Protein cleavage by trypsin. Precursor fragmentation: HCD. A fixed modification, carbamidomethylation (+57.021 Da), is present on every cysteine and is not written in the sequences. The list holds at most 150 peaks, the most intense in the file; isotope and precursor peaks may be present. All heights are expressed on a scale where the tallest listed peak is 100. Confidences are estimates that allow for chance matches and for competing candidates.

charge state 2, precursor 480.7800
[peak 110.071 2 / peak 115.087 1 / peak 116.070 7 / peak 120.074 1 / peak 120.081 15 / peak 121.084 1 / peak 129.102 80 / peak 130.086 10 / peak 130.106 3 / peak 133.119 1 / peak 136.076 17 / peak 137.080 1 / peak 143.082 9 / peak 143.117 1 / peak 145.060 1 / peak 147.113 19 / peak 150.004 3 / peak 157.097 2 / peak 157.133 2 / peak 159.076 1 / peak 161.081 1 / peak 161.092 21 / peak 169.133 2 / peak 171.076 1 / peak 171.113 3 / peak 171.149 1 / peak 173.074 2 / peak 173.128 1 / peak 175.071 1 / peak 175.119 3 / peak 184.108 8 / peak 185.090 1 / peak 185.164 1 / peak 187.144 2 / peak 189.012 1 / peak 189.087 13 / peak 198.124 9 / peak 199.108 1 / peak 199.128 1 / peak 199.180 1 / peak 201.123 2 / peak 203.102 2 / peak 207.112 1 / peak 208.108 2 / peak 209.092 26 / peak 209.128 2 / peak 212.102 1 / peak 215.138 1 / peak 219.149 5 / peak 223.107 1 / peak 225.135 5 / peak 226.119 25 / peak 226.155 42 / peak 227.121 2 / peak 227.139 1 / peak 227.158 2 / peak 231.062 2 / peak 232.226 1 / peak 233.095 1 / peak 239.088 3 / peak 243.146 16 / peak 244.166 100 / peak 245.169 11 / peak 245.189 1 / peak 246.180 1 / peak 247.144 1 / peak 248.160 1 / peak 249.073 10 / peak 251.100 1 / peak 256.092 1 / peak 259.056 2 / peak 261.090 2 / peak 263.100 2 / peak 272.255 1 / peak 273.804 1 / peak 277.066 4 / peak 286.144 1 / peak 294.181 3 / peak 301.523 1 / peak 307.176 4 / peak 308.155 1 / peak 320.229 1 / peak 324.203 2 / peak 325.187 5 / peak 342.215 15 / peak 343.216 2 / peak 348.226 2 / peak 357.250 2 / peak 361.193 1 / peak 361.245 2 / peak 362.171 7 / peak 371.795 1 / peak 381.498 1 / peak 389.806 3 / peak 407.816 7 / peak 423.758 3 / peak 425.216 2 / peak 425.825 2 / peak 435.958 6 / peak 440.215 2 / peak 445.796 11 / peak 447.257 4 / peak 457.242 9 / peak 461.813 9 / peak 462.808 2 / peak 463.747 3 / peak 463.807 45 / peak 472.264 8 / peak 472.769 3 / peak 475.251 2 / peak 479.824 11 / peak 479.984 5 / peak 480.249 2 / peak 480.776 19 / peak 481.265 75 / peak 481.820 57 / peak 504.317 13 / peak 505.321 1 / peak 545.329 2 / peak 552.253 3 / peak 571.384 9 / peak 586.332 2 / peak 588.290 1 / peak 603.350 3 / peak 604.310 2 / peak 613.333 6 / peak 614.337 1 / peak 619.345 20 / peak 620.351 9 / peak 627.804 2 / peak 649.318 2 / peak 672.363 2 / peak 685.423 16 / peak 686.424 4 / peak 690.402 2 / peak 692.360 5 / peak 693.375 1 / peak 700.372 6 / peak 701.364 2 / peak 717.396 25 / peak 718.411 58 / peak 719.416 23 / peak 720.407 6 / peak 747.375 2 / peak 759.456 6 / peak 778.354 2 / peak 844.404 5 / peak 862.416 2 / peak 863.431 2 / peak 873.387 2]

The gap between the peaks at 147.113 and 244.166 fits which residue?
Here the gap is 97.053, a match for proline (P) with its residue mass of 97.053.

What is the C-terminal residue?
Lysine (K)

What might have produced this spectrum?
{"NKVN(deam)FIPK": 0.99}

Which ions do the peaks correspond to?
120.081: F immonium, 121.084: F immonium M+1, 129.102: y1-H2O+, 130.086: y1-NH3+, 130.106: y1-H2O+ M+1, 147.113: y1+, 225.135: b2-H2O+, 226.119: b2-NH3+, 226.155: y2-H2O+, 227.121: b2-NH3+ M+1, 227.139: y2-NH3+, 227.158: y2-H2O+ M+1, 243.146: b2+, 244.166: y2+, 245.169: y2+ M+1, 324.203: b3-H2O+, 325.187: b3-NH3+, 342.215: b3+, 343.216: b3+ M+1, 357.250: y3+, 362.171: int. VN(deam)F, 423.758: y7++, 440.215: b4-NH3+, 457.242: b4+, 472.264: precursor-NH3++, 472.769: precursor-NH3++ M+1, 504.317: y4+, 505.321: y4+ M+1, 604.310: b5+, 619.345: y5+, 620.351: y5+ M+1, 700.372: b6-NH3+, 717.396: b6+, 718.411: y6+, 719.416: y6+ M+1

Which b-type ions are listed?
b2, b3, b4, b5 and b6.

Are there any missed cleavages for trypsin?
Number missed: 1, directly after K2.

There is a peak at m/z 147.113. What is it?
Assignment for m/z 147.113: y1+, i.e. the last residue (K), charge 1+.

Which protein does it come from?
Protein FAM117B (FAM117B, Q6P1L5), residues 500 to 507.